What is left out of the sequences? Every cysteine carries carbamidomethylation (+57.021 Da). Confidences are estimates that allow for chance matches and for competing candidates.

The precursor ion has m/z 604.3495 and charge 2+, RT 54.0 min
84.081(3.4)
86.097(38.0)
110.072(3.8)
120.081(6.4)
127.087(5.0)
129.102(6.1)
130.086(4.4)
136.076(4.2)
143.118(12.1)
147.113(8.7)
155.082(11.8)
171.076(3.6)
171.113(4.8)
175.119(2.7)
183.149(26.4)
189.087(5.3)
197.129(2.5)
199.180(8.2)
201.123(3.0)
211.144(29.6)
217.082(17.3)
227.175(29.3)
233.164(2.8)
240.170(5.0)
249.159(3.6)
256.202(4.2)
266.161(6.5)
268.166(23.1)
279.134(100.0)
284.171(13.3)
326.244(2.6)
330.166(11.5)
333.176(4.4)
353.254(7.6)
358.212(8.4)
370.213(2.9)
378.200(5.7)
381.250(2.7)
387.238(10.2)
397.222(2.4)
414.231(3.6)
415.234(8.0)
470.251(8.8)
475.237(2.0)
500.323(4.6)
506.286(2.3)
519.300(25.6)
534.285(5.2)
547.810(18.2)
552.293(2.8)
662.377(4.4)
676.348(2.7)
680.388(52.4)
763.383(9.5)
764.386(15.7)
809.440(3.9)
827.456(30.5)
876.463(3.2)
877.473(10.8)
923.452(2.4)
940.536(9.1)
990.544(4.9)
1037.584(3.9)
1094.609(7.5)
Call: IGPLFPLWHK
Confidence: 0.90
PTMs: none | Chemical formula: C62H90N14O11 | Monoisotopic mass: 1206.6913 Da | Mass error: -5.7 ppm | Intensity explained: 58% | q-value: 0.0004 | Protein's organism: Psylliodes chrysocephalus | Stretches of unproven order: P6-L7
Identified fragments: 147.113 [y1], 284.171 [y2], 470.251 [y3], 680.388 [y5], 827.456 [y6], 414.231 [y6^2], 940.536 [y7], 1037.584 [y8], 519.300 [y8^2], 1094.609 [y9], 547.810 [y9^2], 171.113 [b2], 268.166 [b3], 381.250 [b4], 129.102 [y1-H2O], 130.086 [y1-NH3], 266.161 [y2-H2O], 143.118 [a2], 240.170 [a3], 353.254 [a4], 127.087 [internal-GP-CO], 155.082 [internal-GP], 183.149 [internal-PL-CO], 211.144 [internal-PL], 358.212 [internal-PLF], 397.222 [internal-PLW], 415.234 [internal-GPLF], 534.285 [internal-PLWH], 84.081 [imm K-NH3], 86.097 [imm L/I], 110.072 [imm H], 120.081 [imm F]
Likely co-fragmented peptide: TDLLSTLEGEK (2+), giving 217.082 [b2], 330.166 [b3], 333.176 [y3], 676.348 [y6], 763.383 [y7], 876.463 [y8]

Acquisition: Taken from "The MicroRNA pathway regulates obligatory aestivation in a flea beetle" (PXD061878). The sample derives from Psylliodes chrysocephalus. The proteins underwent trypsin digestion. Instrument: Q Exactive, HCD.